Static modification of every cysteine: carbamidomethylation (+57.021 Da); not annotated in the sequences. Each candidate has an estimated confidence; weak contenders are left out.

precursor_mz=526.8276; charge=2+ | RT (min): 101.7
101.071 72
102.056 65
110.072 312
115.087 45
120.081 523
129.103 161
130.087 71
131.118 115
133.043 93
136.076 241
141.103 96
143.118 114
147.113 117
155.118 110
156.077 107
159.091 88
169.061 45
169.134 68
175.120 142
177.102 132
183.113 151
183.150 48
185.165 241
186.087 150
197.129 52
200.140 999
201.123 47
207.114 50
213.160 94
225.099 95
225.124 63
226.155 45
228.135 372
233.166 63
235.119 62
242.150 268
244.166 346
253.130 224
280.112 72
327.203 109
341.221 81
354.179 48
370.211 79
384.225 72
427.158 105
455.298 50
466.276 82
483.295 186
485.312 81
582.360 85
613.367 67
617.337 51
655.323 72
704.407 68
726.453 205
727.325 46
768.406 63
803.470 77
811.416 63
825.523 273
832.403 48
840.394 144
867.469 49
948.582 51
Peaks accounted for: 147.11 y1 +K; 244.17 y2 +P; 485.31 y5 +AAV; 613.37 y6 +Q; 726.45 y7 +L; 825.52 y8 +V; 228.14 b2 +NI; 327.20 b3 +V; 129.10 y1-H2O; 130.09 y1-NH3; 226.16 y2-H2O; 200.14 a2; 242.15 internal-AAV; 341.22 internal-VLQ; 370.21 internal-QAAV; 384.23 internal-LQAA; 101.07 Q immonium
Best match: NIVLQAAVPK
Confidence: very strong, 99%
Modifications: none
Formula: C48H85N13O13
Monoisotopic mass: 1051.6390 Da
Share of listed intensity explained: 41%
Backbone bonds with an ion: 6 of 9
Neutral mass: 1051.641 Da
Order not fixed by the main ion series: N1-I2, A6-V8

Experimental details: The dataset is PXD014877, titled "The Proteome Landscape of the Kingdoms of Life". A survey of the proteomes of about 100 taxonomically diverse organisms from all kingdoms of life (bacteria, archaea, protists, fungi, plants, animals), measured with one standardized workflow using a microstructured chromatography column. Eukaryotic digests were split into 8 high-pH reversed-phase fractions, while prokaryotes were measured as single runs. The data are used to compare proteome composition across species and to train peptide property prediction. Sample conditions: organism: Gallus gallus; fraction: high-pH fraction 7. Proteins were subjected to digestion with trypsin. Acquisition: HCD on Q Exactive.